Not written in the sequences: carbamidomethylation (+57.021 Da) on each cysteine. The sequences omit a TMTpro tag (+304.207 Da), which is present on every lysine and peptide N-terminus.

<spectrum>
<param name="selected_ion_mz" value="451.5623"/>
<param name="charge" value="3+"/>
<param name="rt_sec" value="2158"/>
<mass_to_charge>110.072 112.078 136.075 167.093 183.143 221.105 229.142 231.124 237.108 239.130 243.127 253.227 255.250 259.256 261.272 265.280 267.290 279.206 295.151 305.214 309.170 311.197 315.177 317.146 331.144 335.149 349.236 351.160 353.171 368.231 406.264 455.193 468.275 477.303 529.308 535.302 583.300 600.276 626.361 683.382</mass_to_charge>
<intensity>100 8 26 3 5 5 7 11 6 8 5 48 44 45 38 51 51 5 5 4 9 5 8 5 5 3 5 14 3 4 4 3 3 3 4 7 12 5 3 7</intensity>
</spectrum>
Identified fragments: y2 335.149 | y4 600.276 | b1 468.275 | b2 583.300 | imm H 110.072 | imm Y 136.075 | tag ion 305.214
Assignment: YDAVQHCR (confidence 0.95)
Mods: only the fixed ones
Monoisotopic mass: 1351.6628 Da
Intensity explained: 26%
Backbone bonds with an ion: 4 of 7
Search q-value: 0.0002
Precursor neutral mass: 1351.665 Da

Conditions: Taxonomy: Cricetulus griseus. Sample details: run type: fraction series; strain: CHO-K1 GS; material: cells; extract: tryptic peptides, high pH reversed-phase fraction; fraction: fraction 2. The enzyme used for digestion was trypsin. Run on timsTOF Pro.